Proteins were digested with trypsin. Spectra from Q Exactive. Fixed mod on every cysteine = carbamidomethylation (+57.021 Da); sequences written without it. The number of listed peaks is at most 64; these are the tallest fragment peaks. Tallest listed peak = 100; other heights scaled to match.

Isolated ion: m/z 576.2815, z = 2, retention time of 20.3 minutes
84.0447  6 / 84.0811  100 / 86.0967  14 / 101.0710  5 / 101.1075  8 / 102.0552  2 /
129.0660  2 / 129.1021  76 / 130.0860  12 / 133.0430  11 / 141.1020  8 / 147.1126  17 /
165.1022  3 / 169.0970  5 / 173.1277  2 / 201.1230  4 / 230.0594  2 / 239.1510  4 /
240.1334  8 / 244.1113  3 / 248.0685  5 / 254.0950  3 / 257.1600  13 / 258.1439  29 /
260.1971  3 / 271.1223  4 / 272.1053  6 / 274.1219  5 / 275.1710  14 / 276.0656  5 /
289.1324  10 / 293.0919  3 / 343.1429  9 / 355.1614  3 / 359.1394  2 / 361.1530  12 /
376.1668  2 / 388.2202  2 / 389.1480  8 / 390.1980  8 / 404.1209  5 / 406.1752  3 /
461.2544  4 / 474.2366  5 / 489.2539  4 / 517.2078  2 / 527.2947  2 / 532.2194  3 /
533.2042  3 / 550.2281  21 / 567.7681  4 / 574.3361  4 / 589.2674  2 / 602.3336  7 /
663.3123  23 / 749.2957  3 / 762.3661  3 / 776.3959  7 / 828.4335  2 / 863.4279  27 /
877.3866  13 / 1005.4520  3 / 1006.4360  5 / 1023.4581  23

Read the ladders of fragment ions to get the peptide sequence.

The precursor m/z of 576.2815 at charge 2+ translates to a neutral mass of 1150.548 Da.

y-ion ladder, read starting at the C-terminus, from H2O plus a proton (19.018):
y1 147.1126: +128.0948 = K
y2 275.1710: +128.0584 = Q
y3 390.1980: +115.0270 = D
y4 550.2281: +160.0301 = C(+57.02)
y5 663.3123: +113.0842 = L/I
y6 776.3959: +113.0836 = L/I
y7 863.4279: +87.0320 = S
y8 1023.4581: +160.0302 = C(+57.02)
Last y -> MH+ (whole peptide): 128.10 = K

b ions in order from the N-terminus, measured from a proton (1.007):
b2 289.1324: +288.1251 = possibly C(+57.02) + K
b3 376.1668: +87.0344 = S
b5 602.3336: +226.1668 = possibly L/I + L/I
b6 762.3661: +160.0325 = C(+57.02)
b7 877.3866: +115.0205 = D
b8 1005.4520: +128.0654 = Q
From the final b ion to the full peptide (MH+, water subtracted): 128.09 = K

This spectrum was matched to KCSILCDQK, which has a computed mass of 1150.547 Da. Telling L from I takes more than these masses.

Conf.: confident, 99%
Annotation:
147.1126	y1
275.1710	y2
390.1980	y3
550.2281	y4
663.3123	y5
776.3959	y6
863.4279	y7
1023.4581	y8
289.1324	b2
376.1668	b3
602.3336	b5
762.3661	b6
877.3866	b7
1005.4520	b8
129.1021	y1-H2O
130.0860	y1-NH3
257.1600	y2-H2O
258.1439	y2-NH3
532.2194	y4-H2O
533.2042	y4-NH3
1006.4360	y8-NH3
271.1223	b2-H2O
272.1053	b2-NH3
359.1394	b3-NH3
101.1075	a1
574.3361	a5
567.7681	precursor-NH3++
173.1277	internal SI-CO
201.1230	internal SI
230.0594	internal CS-H2O
248.0685	internal CS
274.1219	internal LC
276.0656	internal CD
343.1429	internal CSI-H2O
361.1530	internal CSI
389.1480	internal LCD
404.1209	internal CDQ
474.2366	internal CSIL
517.2078	internal LCDQ
84.0447	imm. Q-NH3
84.0811	imm. K-NH3
86.0967	imm. L/I
101.0710	imm. Q
133.0430	imm. C(cam)